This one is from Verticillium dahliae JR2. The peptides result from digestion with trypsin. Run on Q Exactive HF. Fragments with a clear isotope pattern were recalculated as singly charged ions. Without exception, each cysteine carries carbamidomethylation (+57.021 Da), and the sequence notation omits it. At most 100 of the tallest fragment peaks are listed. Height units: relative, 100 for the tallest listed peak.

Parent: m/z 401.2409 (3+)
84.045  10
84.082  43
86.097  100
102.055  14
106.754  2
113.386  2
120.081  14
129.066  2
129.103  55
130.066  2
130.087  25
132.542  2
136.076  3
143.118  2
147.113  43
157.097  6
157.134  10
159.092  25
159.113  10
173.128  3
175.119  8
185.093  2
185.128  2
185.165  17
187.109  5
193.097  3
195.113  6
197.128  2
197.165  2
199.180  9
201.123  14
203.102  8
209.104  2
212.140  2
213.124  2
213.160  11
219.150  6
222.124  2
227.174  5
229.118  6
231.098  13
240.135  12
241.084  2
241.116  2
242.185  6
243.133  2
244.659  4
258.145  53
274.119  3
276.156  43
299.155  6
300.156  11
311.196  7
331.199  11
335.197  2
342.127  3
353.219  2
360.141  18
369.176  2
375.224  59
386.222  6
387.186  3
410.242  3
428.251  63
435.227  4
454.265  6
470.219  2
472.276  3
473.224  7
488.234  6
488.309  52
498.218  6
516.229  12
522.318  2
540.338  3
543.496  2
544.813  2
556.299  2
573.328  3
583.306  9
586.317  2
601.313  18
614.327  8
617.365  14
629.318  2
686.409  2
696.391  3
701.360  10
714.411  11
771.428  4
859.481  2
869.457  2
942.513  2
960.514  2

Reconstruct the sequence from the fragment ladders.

The precursor is at m/z 401.2409, its charge is 3+, and its neutral mass is 1200.701 Da.

y ions in order from the C-terminus, measured from water plus a proton (19.018):
y1 147.113: +128.095 = K
y2 276.156: +129.043 = E
y3 375.224: +99.068 = V
y4 488.309: +113.085 = L/I
y ion 859.481: +371.172 = an open gap
y ion 960.514: +101.033 = T
Beyond the last y ion, up to the whole peptide (MH+): 241.19 = perhaps K + L/I (order unknown)

b series, read from the N-terminus, beginning at a proton (1.007):
b2 242.185: +241.178 = perhaps K + L/I (order unknown)
b4 472.276: +230.091 = perhaps E + T, or M + V (order unknown)
b5 601.313: +129.037 = E
b6 714.411: +113.098 = L/I

From b 472.276, y 859.481 and the neutral mass: 129.04 = E

Result: [241.178]TEELLVEK, incomplete where a mass is shown. Each L may be isoleucine.

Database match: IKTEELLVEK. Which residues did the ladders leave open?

IK accounts for the 241.178 gap (calc. 241.179).
Calculated mass 1200.697 Da; observed 1200.701 Da.

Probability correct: 0.99
What each peak is: {"84.045": "imm(E-H2O)", "84.082": "imm(K-NH3)", "86.097": "imm(L/I)", "102.055": "imm(E)", "129.103": "y1-H2O", "130.066": "y2-NH3++", "130.087": "y1-NH3", "147.113": "y1", "185.165": "internal LV-CO", "199.180": "internal LL-CO", "201.123": "internal VE-CO", "203.102": "internal TE-CO", "213.160": "internal LV", "227.174": "internal LL", "229.118": "internal VE", "231.098": "internal TE", "242.185": "b2", "243.133": "internal EL", "244.659": "y4++", "258.145": "y2-H2O", "276.156": "y2", "342.127": "internal TEE-H2O", "360.141": "internal TEE", "375.224": "y3", "454.265": "b4-H2O", "472.276": "b4", "473.224": "internal TEEL", "488.234": "internal KTEE", "488.309": "y4", "544.813": "y9++", "573.328": "a5", "583.306": "b5-H2O", "601.313": "b5", "686.409": "a6", "696.391": "b6-H2O", "714.411": "b6", "859.481": "y7", "942.513": "y8-H2O", "960.514": "y8"}